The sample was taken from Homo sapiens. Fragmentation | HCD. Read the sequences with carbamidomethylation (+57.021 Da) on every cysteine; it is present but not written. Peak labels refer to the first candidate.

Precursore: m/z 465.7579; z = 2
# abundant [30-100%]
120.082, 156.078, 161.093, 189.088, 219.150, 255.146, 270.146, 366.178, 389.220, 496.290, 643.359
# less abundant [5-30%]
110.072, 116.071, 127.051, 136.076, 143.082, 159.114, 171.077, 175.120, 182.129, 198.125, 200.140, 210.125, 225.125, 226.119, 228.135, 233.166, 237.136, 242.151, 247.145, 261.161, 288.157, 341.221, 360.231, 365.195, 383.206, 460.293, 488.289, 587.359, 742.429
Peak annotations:
H immonium: 110.072
F immonium: 120.082
y1: 156.078
a2: 161.093
b2-18: 171.077
b2: 189.088
int(QV-28): 200.140
int(VF-28): 219.150
int(QV): 228.135
int(FI-28): 233.166
y2-18: 237.136
int(IQ): 242.151
int(VF): 247.145
y2: 255.146
int(FI): 261.161
b3-18: 270.146
b3: 288.157
int(IQV): 341.221
int(VFI): 360.231
y3-18: 365.195
y3-17: 366.178
y3: 383.206
int(FIQ): 389.220
int(VFIQ): 488.289
y4: 496.290
y5: 643.359
y6: 742.429
Leading candidate: TSVFIQVH
Est. probability: 99%
Molecular formula: C43H67N11O12; Theoretical neutral mass: 929.4971 Da; Share of listed intensity explained: 87%; From protein: Alpha-globin transcription factor CP2 (TFCP2, Q12800); Protein positions: 183-190; Organism: Homo sapiens; Precursor neutral mass: 929.501 Da; Stretches of unproven order: T1-S2